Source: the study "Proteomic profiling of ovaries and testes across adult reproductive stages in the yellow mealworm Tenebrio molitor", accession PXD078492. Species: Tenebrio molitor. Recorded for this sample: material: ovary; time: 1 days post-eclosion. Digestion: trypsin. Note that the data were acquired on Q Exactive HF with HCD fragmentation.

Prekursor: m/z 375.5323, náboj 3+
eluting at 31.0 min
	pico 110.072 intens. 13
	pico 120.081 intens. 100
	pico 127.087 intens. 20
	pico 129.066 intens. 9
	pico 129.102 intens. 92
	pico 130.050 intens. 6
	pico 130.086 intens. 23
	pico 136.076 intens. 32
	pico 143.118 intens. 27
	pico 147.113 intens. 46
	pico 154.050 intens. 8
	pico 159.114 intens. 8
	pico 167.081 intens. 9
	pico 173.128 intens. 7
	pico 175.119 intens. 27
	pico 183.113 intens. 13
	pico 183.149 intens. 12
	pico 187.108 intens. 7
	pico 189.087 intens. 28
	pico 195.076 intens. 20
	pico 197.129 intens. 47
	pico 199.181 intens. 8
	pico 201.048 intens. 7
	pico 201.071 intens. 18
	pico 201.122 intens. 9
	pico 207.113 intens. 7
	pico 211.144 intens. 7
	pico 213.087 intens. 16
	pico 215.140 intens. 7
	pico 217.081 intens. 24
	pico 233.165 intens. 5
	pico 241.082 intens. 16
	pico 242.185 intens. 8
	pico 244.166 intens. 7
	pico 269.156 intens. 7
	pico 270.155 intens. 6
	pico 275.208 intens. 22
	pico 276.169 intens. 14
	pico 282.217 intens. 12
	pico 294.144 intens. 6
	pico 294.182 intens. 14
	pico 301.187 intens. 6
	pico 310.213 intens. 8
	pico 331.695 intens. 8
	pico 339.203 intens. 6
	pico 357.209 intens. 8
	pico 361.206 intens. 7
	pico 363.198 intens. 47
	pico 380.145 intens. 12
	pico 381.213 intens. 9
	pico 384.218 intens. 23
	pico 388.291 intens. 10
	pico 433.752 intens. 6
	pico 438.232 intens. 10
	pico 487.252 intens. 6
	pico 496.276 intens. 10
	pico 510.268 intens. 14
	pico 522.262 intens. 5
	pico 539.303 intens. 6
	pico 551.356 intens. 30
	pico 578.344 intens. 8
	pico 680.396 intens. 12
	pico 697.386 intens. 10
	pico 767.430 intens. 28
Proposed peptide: EEVSEYLKK (confident)
PTMs: none; Monoisotopic mass: 1123.5761 Da; Share of listed intensity explained: 34%; Taxon: Tenebrio molitor; Observed mass: 1123.575 Da
Fragment annotation:
	pico 110.072 intens. 13 unassigned
	pico 120.081 intens. 100 unassigned
	pico 127.087 intens. 20 unassigned
	pico 129.066 intens. 9 unassigned
	pico 129.102 intens. 92 y(1)-H2O
	pico 130.050 intens. 6 unassigned
	pico 130.086 intens. 23 y(1)-NH3
	pico 136.076 intens. 32 imm(Y)
	pico 143.118 intens. 27 unassigned
	pico 147.113 intens. 46 y(1)
	pico 154.050 intens. 8 unassigned
	pico 159.114 intens. 8 unassigned
	pico 167.081 intens. 9 unassigned
	pico 173.128 intens. 7 unassigned
	pico 175.119 intens. 27 unassigned
	pico 183.113 intens. 13 unassigned
	pico 183.149 intens. 12 unassigned
	pico 187.108 intens. 7 unassigned
	pico 189.087 intens. 28 unassigned
	pico 195.076 intens. 20 unassigned
	pico 197.129 intens. 47 unassigned
	pico 199.181 intens. 8 unassigned
	pico 201.048 intens. 7 unassigned
	pico 201.071 intens. 18 unassigned
	pico 201.122 intens. 9 unassigned
	pico 207.113 intens. 7 unassigned
	pico 211.144 intens. 7 unassigned
	pico 213.087 intens. 16 unassigned
	pico 215.140 intens. 7 unassigned
	pico 217.081 intens. 24 unassigned
	pico 233.165 intens. 5 unassigned
	pico 241.082 intens. 16 b(2)-H2O
	pico 242.185 intens. 8 unassigned
	pico 244.166 intens. 7 unassigned
	pico 269.156 intens. 7 unassigned
	pico 270.155 intens. 6 unassigned
	pico 275.208 intens. 22 y(2)
	pico 276.169 intens. 14 unassigned
	pico 282.217 intens. 12 unassigned
	pico 294.144 intens. 6 unassigned
	pico 294.182 intens. 14 unassigned
	pico 301.187 intens. 6 unassigned
	pico 310.213 intens. 8 unassigned
	pico 331.695 intens. 8 y(5)-H2O++
	pico 339.203 intens. 6 unassigned
	pico 357.209 intens. 8 unassigned
	pico 361.206 intens. 7 unassigned
	pico 363.198 intens. 47 unassigned
	pico 380.145 intens. 12 int(SEY)
	pico 381.213 intens. 9 unassigned
	pico 384.218 intens. 23 y(6)++
	pico 388.291 intens. 10 y(3)
	pico 433.752 intens. 6 y(7)++
	pico 438.232 intens. 10 unassigned
	pico 487.252 intens. 6 unassigned
	pico 496.276 intens. 10 unassigned
	pico 510.268 intens. 14 unassigned
	pico 522.262 intens. 5 unassigned
	pico 539.303 intens. 6 unassigned
	pico 551.356 intens. 30 y(4)
	pico 578.344 intens. 8 unassigned
	pico 680.396 intens. 12 y(5)
	pico 697.386 intens. 10 unassigned
	pico 767.430 intens. 28 y(6)